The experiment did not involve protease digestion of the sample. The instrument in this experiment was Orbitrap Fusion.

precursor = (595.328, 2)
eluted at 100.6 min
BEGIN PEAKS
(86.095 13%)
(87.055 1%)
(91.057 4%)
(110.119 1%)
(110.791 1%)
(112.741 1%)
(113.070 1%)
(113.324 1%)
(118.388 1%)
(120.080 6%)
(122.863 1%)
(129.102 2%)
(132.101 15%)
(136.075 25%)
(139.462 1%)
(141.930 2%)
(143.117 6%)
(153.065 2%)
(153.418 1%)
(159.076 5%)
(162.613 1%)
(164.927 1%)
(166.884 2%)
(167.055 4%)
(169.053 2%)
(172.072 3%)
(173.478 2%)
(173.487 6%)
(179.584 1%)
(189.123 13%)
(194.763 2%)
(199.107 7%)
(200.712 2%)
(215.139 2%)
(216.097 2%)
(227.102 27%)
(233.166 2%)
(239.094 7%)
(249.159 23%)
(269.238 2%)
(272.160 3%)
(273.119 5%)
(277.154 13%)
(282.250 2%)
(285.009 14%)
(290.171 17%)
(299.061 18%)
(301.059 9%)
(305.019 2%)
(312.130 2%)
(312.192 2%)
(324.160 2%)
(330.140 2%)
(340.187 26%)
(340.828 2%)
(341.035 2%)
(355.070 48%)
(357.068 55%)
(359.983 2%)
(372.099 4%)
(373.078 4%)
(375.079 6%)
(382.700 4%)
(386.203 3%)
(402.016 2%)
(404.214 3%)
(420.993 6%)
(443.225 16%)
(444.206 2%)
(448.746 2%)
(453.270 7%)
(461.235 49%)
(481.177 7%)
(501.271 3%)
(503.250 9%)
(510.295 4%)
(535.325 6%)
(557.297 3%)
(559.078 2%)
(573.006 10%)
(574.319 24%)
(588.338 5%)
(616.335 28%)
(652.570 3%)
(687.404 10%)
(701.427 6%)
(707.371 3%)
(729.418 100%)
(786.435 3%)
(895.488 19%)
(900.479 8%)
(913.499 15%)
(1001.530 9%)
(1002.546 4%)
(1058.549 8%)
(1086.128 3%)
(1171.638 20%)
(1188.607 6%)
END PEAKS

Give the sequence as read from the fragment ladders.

From precursor m/z 595.328 and charge 2+, the neutral mass comes to 1188.641 Da.

y-ion series, C-terminus onward, starting at 19.018 (water plus a proton):
y1 132.101: +113.083 = L/I
y2 189.123: +57.022 = G
y3 290.171: +101.048 = T
y4 404.214: +114.043 = N
y5 461.235: +57.021 = G
y6 574.319: +113.084 = L/I
y7 687.404: +113.085 = L/I
y9 913.499: +226.095 = a gap that may be E + P (this step gives no order)
From the last y ion up to MH+: 276.15 = a gap that may be L/I + Y (this step gives no order)

The b ladder begins at 1.007 (a proton) and is read from the N-terminus:
b2 277.154: +276.147 = a gap that may be L/I + Y (this step gives no order)
b4 503.250: +226.096 = a gap that may be E + P (this step gives no order)
b5 616.335: +113.085 = L/I
b6 729.418: +113.083 = L/I
b7 786.435: +57.017 = G
b8 900.479: +114.044 = N
b9 1001.530: +101.051 = T
b10 1058.549: +57.019 = G
From the final b ion to the whole peptide (MH+ minus water): 113.09 = L/I

Together the steps give <276.147><226.096>LLGNTGL, with each open stretch written as its mass. L is written for L/I.

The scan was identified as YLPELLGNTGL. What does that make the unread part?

Gap 276.147 -> YL (276.147)
Gap 226.096 -> PE (226.095)
Whole peptide: calculated 1188.639 Da, measured 1188.641.

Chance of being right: 0.99
Matched peaks: {"imm L/I": 86.095, "imm N": 87.055, "y1": 132.101, "imm Y": 136.075, "internal TG": 159.076, "internal GN": 172.072, "y2": 189.123, "internal PE-CO": 199.107, "internal NT": 216.097, "internal PE": 227.102, "a2": 249.159, "y3-H2O": 272.160, "internal GNT": 273.119, "b2": 277.154, "y3": 290.171, "internal GNTG": 330.140, "internal LPE": 340.187, "y4-H2O": 386.203, "y4": 404.214, "y5-H2O": 443.225, "y5-NH3": 444.206, "internal LPEL": 453.270, "y5": 461.235, "b4": 503.250, "internal PELLG": 510.295, "y6-NH3": 557.297, "y6": 574.319, "a5": 588.338, "b5": 616.335, "y7": 687.404, "a6": 701.427, "b6": 729.418, "b7": 786.435, "y9-H2O": 895.488, "b8": 900.479, "y9": 913.499, "b9": 1001.530, "b10": 1058.549}